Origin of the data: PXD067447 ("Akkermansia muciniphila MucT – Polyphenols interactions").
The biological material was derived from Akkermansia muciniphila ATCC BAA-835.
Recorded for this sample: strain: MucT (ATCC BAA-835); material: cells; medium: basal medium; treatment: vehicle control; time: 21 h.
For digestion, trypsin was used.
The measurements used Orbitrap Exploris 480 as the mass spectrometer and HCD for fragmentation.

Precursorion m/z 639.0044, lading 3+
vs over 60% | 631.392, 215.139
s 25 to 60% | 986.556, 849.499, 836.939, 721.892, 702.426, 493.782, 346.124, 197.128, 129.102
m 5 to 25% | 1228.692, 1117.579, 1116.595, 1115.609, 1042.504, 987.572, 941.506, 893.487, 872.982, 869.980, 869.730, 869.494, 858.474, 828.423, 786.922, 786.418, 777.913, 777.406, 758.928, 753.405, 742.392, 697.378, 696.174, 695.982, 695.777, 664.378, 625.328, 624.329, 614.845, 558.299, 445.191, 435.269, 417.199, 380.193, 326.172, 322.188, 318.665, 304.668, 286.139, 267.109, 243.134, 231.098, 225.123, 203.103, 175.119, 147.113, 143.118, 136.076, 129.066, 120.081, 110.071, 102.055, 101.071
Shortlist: {"EITEDVLEHFAPVIFR": "99%"}
Modifications: none | Chemical formula: C89H135N21O26 | Calculated mass: 1913.9887 Da | Precursor error: +1.4 ppm | Backbone bonds with an ion: 14 of 15 | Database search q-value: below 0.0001 | Source protein: Ornithine carbamoyltransferase (arcB, B2UML6) | Protein positions: 268-283 | Organism: Akkermansia muciniphila | Residues whose order the peaks leave open: P12-V13
Ions assigned:
- a2, 215.139
- y5, 631.392
- y14²⁺, 836.939
- y7, 849.499
- y6, 702.426
- int PV, 197.128
- y12²⁺, 721.892
- y8, 986.556
- y8²⁺, 493.782
- int TED, 346.124
- y13²⁺ M+1, 786.922
- y10²⁺, 614.845
- y14-NH3²⁺, 828.423
- y13²⁺, 786.418
- immonium F, 120.081
- y9, 1115.609
- y11²⁺, 664.378
- b3-H2O, 326.172
- immonium H, 110.071
- a1, 102.055
- int TE-CO, 203.103
- y9²⁺, 558.299
- b2, 243.134
- int TE, 231.098
- y1, 175.119
- y13-H2O²⁺ M+1, 777.913
- b2-H2O, 225.123
- int TEDV, 445.191
- y13-H2O²⁺, 777.406
- int EH, 267.109
- y10, 1228.692
- y15²⁺, 893.487
- y3, 435.269
- y2, 322.188
- int LEH, 380.193